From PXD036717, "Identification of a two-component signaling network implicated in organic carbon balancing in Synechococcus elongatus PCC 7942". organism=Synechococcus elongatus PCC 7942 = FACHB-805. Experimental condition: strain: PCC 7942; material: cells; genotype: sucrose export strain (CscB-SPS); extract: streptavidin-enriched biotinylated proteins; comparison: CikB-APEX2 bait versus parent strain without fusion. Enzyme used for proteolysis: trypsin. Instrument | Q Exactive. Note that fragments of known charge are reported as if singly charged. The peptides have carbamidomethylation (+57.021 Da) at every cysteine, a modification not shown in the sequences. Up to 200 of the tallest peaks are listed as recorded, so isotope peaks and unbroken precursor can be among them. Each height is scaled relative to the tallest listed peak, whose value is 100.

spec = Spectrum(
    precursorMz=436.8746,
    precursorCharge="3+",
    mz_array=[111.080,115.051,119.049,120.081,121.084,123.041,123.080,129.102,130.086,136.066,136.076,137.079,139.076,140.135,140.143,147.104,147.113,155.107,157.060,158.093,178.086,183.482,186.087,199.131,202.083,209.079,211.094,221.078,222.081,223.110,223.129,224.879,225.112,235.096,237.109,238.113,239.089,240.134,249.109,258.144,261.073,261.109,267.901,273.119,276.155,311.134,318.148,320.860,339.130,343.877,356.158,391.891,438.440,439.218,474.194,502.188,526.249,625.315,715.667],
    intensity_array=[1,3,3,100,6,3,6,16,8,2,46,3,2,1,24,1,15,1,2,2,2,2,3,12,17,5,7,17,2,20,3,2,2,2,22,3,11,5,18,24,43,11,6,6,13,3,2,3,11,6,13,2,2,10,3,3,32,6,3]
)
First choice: SNATYFVSYEK
Probability: 99%
PTMs: none
Formula: C60H85N13O20
Precursor error: -1.1 ppm
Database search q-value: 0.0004
Measured neutral mass: 1307.602 Da
Order not shown by the fragments: S1-N2, T4-F6
Annotation:
imm F 120.08
imm F isotope 121.08
y1-H2O 129.10
y1-NH3 130.09
imm Y 136.08
imm Y isotope 137.08
y1 147.11
int(NA-CO) 158.09
int(NA) 186.09
b2 202.08
y2-H2O 258.14
b3 273.12
y2 276.16
b4-H2O 356.16
y3 439.22
y4 526.25
y5 625.32